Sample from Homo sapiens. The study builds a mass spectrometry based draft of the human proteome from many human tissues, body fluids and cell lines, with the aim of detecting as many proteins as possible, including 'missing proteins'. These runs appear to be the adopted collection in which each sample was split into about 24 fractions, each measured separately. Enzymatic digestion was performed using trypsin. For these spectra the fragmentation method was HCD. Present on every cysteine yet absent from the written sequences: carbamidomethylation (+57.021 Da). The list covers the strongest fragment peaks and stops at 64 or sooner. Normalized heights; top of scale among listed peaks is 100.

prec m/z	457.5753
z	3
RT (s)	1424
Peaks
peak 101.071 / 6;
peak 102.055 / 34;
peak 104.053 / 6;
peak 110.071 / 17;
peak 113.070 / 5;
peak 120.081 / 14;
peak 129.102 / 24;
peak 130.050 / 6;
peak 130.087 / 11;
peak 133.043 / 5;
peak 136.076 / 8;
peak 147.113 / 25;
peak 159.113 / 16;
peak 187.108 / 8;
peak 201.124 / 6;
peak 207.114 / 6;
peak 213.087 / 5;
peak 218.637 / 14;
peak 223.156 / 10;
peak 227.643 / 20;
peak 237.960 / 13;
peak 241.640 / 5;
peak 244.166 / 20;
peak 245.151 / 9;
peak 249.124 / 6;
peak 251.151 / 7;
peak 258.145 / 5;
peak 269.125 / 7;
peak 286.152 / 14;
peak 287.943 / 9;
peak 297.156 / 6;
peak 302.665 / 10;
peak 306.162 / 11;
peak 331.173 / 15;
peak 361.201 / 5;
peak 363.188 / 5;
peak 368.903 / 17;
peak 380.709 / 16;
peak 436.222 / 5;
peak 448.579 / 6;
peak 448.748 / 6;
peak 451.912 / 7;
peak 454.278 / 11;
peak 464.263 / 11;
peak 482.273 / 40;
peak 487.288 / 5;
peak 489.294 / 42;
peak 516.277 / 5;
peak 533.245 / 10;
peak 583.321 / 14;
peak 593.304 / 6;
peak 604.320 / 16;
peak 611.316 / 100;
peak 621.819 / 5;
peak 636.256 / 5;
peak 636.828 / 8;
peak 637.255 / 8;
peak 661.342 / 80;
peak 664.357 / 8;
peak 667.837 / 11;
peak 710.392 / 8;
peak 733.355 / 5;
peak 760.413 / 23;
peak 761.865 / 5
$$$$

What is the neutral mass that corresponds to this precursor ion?
A neutral mass of 1369.704 Da follows from (m/z − 1.00728) × 3.

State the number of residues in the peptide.
The peptide is 11 residues long.

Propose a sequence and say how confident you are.
ERPVEVGDWRK
Probability: 0.99

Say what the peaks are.
102.055 [a1], 129.102 [y1-H2O], 130.087 [y1-NH3], 147.113 [y1], 241.640 [b4++], 245.151 [y3++], 269.125 [b2-NH3], 286.152 [b2], 297.156 [b5-H2O++], 302.665 [y4++], 306.162 [b5++], 331.173 [y5++], 380.709 [y6++], 436.222 [y7-H2O++], 454.278 [a4], 464.263 [b4-H2O], 482.273 [b4], 489.294 [y3], 583.321 [a5], 593.304 [b5-H2O], 604.320 [y4], 611.316 [b5], 661.342 [y5], 710.392 [b6], 760.413 [y6]

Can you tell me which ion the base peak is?
m/z 611.316 represents b5, namely the first 5 residues (ERPVE), charge 1+.

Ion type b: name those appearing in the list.
b2, b4, b5 and b6.